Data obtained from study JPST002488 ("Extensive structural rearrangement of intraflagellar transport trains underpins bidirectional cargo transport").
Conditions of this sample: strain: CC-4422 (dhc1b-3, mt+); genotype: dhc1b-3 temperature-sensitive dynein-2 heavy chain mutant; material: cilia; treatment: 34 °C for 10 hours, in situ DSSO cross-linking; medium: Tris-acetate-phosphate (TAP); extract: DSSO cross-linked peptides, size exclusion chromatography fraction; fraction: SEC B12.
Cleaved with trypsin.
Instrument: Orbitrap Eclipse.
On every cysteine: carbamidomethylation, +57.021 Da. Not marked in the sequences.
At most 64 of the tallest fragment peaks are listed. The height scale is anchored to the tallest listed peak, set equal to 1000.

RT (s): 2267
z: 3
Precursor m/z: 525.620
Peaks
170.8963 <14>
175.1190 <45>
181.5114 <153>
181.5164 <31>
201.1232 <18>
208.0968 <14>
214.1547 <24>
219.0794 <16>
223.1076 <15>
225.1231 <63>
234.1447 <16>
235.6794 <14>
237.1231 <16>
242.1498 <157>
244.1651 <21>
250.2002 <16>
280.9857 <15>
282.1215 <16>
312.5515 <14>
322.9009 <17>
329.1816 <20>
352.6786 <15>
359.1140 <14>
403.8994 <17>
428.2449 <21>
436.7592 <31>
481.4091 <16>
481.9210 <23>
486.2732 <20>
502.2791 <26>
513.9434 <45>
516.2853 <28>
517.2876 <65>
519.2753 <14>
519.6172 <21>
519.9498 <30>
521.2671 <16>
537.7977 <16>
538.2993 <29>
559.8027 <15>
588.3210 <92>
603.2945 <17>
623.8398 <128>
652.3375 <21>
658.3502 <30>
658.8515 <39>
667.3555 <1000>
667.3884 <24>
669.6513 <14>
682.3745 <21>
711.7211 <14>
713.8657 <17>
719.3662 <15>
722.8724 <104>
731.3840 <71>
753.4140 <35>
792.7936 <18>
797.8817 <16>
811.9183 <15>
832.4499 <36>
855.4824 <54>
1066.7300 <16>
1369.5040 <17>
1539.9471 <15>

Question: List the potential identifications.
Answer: LQSATAMPLRPAYR (99%)

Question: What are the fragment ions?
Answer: 175.1190 (y1), 214.1547 (a2), 225.1231 (b2-NH3), 242.1498 (b2), 329.1816 (b3), 428.2449 (y7-NH3 2+), 436.7592 (y7 2+), 502.2791 (y8 2+), 519.6172 (p-H2O 3+), 519.9498 (p-NH3 3+), 537.7977 (y9 2+), 588.3210 (y10 2+), 623.8398 (y11 2+), 658.3502 (y12-H2O 2+), 658.8515 (y12-H2O 2+ isotope), 667.3555 (y12 2+), 722.8724 (y13-NH3 2+), 731.3840 (y13 2+), 855.4824 (y7-NH3)

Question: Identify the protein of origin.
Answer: indole-3-glycerol-phosphate synthase (CHLRE_13g575800v5, A0A2K3D004), residues 49 to 62.

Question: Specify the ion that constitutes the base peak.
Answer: m/z 667.3555 is labelled y12 2+, which refers to the last 12 residues (SATAMPLRPAYR), charge 2+.

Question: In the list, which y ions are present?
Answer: y1, y7, y8, y9, y10, y11, y12 and y13.